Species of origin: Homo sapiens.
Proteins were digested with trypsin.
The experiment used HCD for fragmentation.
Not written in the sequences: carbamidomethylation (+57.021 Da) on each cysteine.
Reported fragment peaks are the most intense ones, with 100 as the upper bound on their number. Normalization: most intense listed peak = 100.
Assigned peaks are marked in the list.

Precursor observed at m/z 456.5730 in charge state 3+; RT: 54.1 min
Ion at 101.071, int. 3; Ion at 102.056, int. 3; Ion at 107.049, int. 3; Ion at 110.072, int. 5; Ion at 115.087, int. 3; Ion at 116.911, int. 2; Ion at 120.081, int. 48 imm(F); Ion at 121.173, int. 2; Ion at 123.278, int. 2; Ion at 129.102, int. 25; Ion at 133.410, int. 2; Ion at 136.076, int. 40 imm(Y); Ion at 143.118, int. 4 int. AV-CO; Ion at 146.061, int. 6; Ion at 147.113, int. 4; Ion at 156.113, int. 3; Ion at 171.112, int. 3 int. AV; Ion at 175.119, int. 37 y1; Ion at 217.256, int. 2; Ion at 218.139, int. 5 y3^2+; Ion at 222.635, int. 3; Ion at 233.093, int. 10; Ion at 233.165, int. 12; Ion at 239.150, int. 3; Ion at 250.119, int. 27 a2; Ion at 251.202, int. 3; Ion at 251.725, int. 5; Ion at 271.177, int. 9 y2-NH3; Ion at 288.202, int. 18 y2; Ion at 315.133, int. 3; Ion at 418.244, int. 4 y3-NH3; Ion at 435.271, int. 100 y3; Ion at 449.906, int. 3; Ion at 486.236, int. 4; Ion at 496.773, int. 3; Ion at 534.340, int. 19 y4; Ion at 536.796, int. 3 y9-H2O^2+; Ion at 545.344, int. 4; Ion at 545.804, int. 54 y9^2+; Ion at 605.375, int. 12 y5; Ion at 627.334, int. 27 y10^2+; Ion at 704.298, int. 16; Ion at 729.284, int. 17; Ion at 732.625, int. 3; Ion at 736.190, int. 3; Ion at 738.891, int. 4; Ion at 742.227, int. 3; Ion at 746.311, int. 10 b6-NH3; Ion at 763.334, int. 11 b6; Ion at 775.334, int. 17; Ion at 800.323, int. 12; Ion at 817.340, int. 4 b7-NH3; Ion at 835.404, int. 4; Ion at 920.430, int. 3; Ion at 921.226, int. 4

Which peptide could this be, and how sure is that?
NYVRDDAVFIR
ID confidence: 99%
Runners-up: none

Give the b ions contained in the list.
b6.

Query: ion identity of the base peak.
m/z 435.271 is due to y3, that is, the last 3 residues (FIR), charge 1+.

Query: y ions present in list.
y1, y2, y3, y4, y5, y9 and y10.